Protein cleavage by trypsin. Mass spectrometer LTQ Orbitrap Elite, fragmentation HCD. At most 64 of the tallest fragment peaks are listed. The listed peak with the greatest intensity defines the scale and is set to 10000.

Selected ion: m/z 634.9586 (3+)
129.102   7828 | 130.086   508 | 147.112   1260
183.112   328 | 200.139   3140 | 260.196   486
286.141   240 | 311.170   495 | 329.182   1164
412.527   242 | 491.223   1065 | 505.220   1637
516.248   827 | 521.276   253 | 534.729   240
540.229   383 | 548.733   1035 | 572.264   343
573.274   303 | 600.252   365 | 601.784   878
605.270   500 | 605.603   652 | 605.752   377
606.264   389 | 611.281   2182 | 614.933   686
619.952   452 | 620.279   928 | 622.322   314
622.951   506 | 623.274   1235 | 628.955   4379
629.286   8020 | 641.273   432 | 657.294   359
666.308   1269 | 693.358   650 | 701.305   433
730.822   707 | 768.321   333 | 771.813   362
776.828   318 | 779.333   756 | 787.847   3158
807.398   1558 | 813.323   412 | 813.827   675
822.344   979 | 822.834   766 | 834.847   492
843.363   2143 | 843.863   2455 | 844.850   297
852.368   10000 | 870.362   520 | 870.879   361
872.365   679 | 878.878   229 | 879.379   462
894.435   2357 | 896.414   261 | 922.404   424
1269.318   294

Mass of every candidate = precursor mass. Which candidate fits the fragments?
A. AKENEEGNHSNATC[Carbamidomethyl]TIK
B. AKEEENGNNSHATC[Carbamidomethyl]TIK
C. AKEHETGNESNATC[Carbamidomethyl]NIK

A, which is AKENEEGNHSNATC[Carbamidomethyl]TIK.

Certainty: almost certain
Identified fragments: 129.10 is y1-H2O, 130.09 is y1-NH3, 147.11 is y1, 183.11 is b2-NH3, 200.14 is b2, 260.20 is y2, 311.17 is b3-H2O, 329.18 is b3, 505.22 is b9²⁺, 516.25 is y9²⁺, 521.28 is y4, 540.23 is b10-NH3²⁺, 548.73 is b10²⁺, 572.26 is b5, 573.27 is y10²⁺, 601.78 is y11²⁺, 605.75 is b11²⁺, 611.28 is y16³⁺, 622.32 is y5, 628.96 is precursor-H2O³⁺, 629.29 is precursor-NH3³⁺, 641.27 is b12²⁺, 657.29 is y12-H2O²⁺, 666.31 is y12²⁺, 693.36 is y6, 701.31 is b6, 730.82 is y13²⁺, 771.81 is b14²⁺, 779.33 is y14-NH3²⁺, 787.85 is y14²⁺, 807.40 is y7, 813.32 is b15-H2O²⁺, 813.83 is b15-NH3²⁺, 822.34 is b15²⁺, 843.36 is y15-H2O²⁺, 843.86 is y15-NH3²⁺, 852.37 is y15²⁺, 870.36 is b16-NH3²⁺, 872.37 is b8, 878.88 is b16²⁺, 879.38 is b16²⁺ 13C, 894.44 is y8